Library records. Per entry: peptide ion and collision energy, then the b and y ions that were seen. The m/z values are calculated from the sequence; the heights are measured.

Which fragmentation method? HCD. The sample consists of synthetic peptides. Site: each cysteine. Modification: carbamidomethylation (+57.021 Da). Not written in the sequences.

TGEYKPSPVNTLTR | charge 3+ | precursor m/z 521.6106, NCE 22
159.076, 2700 = b2
175.119, 200 = y1
245.653, 400 = y4++
276.167, 900 = y2
288.119, 1999 = b3
302.674, 1100 = y5++
382.185, 300 = b7++
389.251, 1700 = y3
400.735, 1999 = y7++
430.711, 5698 = b8++
451.182, 700 = b4
480.245, 3000 = b9++
490.298, 2800 = y4
492.777, 700 = y9++
537.267, 1500 = b10++
556.825, 1200 = y10++
579.277, 800 = b5
587.791, 1100 = b11++
604.341, 9999 = y5
638.356, 4499 = y11++
644.333, 100 = b12++
694.856, 600 = b13++
702.878, 5097 = y12++
731.388, 4199 = y13++
763.362, 1700 = b7
800.462, 400 = y7
959.483, 1100 = b9
984.547, 700 = y9
1073.526, 200 = b10

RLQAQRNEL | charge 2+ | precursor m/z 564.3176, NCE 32
132.102, 1094 = y1
270.192, 1094 = b2
377.228, 7499 = b6++
398.251, 3593 = b3
434.249, 4062 = b7++
469.288, 2656 = b4
498.770, 9999 = b8++
531.289, 625 = y4
597.347, 5624 = b5
659.347, 937 = y5
730.384, 2968 = y6
858.443, 5156 = y7
971.527, 5624 = y8

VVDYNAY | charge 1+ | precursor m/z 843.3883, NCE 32
182.081, 500 = y1
199.144, 3300 = b2
253.118, 900 = y2
314.171, 9999 = b3
367.161, 600 = y3
477.234, 600 = b4
591.277, 600 = b5
662.314, 1500 = b6

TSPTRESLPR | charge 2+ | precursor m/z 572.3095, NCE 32
175.119, 8202 = y1
189.087, 4357 = b2
272.172, 4614 = y2
379.219, 513 = y6++
385.256, 769 = y3
472.288, 7436 = y4
478.270, 7177 = y8++
521.786, 2820 = y9++
543.289, 1538 = b5
601.330, 3589 = y5
672.331, 4101 = b6
759.363, 1282 = b7
872.447, 9999 = b8
969.500, 3076 = b9

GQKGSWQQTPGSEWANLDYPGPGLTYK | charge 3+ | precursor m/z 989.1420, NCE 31
147.113, 400 = y1
186.087, 500 = b2
310.176, 600 = y2
411.224, 1000 = y3
416.732, 500 = y8++
458.236, 500 = b5
498.263, 100 = y9++
644.315, 500 = b6
678.382, 1300 = y6
735.404, 1200 = y7
772.374, 600 = b7
779.358, 200 = b14++
814.876, 400 = b15++
832.456, 9999 = y8
871.898, 200 = b16++
900.432, 600 = b8
928.440, 300 = b17++
982.973, 1000 = y18++
995.520, 3200 = y9
1001.480, 1999 = b9
1110.547, 3401 = y10
1223.631, 1000 = y11
1242.586, 200 = b12
1337.674, 1700 = y12
1371.629, 800 = b13
1408.711, 900 = y13

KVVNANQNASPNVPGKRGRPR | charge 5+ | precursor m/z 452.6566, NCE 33
175.119, 500 = y1
228.171, 500 = b2
272.172, 200 = y2
308.526, 900 = y8+++
313.685, 500 = b6++
327.239, 1300 = b3
341.549, 200 = y9+++
377.714, 300 = b7++
379.564, 300 = y10+++
411.914, 9999 = y11+++
413.760, 200 = y7++
434.735, 200 = b8++
440.925, 2400 = y12+++
462.286, 7900 = y8++
464.604, 100 = y13+++
470.254, 300 = b9++
511.820, 1899 = y9++
512.319, 2300 = b5
568.842, 3999 = y10++
611.334, 100 = b18+++
617.368, 5497 = y11++
626.362, 500 = b6
660.884, 1400 = y12++
696.403, 400 = y13++
754.421, 300 = b7

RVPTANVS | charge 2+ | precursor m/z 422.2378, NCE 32
106.050, 700 = y1
205.118, 400 = y2
256.177, 700 = b2
454.277, 1300 = b4
525.314, 2600 = b5
639.357, 9999 = b6
738.426, 300 = b7

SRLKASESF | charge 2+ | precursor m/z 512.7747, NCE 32
166.086, 7441 = y1
244.140, 1163 = b2
253.118, 9999 = y2
278.682, 233 = b5++
322.198, 1163 = b6++
357.224, 1395 = b3
382.161, 233 = y3
386.719, 2558 = b7++
430.235, 6513 = b8++
469.193, 233 = y4
485.319, 2790 = b4
540.230, 233 = y5
556.357, 3022 = b5
643.389, 2790 = b6
668.325, 233 = y6
772.431, 9765 = b7
781.409, 698 = y7
859.463, 2093 = b8

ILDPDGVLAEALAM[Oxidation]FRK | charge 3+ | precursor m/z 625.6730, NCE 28
227.175, 3100 = b2
303.214, 100 = y2
342.202, 2099 = b3
450.282, 200 = y3
491.263, 100 = y8++
526.781, 200 = y9++
583.324, 700 = y10++
632.858, 200 = y11++
661.368, 1500 = y12++
668.355, 1000 = y5
710.372, 200 = b7
718.882, 800 = y13++
767.408, 9999 = y14++
781.439, 600 = y6
824.922, 7797 = y15++
852.476, 700 = y7
881.464, 1899 = y16++
981.519, 900 = y8
1052.556, 1100 = y9
1165.640, 1000 = y10